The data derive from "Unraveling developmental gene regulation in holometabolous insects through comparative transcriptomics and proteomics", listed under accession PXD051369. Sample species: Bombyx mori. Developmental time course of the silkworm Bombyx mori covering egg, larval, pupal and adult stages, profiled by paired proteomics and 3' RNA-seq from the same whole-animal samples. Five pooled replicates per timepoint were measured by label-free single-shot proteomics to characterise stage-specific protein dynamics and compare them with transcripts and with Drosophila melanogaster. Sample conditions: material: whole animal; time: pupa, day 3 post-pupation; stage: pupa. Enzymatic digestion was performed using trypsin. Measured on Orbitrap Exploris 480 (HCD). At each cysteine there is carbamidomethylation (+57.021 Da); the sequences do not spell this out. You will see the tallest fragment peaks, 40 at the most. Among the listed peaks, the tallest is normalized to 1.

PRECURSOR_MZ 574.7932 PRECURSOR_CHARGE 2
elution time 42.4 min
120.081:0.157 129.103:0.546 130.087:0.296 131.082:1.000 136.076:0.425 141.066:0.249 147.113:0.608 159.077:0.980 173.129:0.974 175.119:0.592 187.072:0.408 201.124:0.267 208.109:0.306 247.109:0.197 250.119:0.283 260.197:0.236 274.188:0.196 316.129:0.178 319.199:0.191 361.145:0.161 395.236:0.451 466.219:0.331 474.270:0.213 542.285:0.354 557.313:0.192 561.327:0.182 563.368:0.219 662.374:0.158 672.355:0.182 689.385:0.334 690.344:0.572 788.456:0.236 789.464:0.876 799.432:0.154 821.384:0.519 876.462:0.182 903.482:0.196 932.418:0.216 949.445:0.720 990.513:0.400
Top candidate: SASDVQELTAK - 99%
Modified residues: none; Chemical formula: C47H81N13O20; Theoretical neutral mass: 1147.5721 Da; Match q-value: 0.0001; Source protein: Replication protein A subunit (BmRPA1, Q5TLD3); Measured neutral mass: 1147.572 Da; Order not shown by the fragments: S1-A2, E7-L8, T9-A10
Peak identities:
a2	131.08
b2	159.08
y1	147.11
y1-H2O	129.10
y9	990.51
y6	689.39
y1-NH3	130.09
y2-NH3	201.12
b2-H2O	141.07
y7	788.46
y8	903.48
y3	319.20
y5	561.33
y6-NH3	672.36